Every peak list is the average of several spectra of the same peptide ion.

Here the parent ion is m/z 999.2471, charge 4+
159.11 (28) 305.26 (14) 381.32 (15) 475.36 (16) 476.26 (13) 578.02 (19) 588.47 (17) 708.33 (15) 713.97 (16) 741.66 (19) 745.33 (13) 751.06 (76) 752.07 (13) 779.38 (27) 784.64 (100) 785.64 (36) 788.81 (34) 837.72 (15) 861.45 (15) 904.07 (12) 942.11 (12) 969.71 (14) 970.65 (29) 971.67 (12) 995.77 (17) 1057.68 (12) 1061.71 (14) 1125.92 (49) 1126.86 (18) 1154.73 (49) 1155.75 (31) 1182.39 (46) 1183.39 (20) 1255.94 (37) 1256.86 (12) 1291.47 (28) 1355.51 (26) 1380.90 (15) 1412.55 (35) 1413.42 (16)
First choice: QSNYAEM(ox)DHVRQELVHANQIFAQNPSWPVIAVTGK [tentative, 55%]
Annotated peaks:
y3: 305.26
y5: 475.36
y6: 588.47
y8: 784.64
y9: 970.65
y10: 1057.68
y11: 1154.73
y11++: 578.02
b18+++: 713.97
imm(W): 159.11
y8 13C: 785.64
y9 13C: 971.67
y11 13C: 1155.75

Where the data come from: This one is from Zea mays. The peptide ions were fragmented by HCD. The fragment scans are low resolution (about ±0.5 m/z).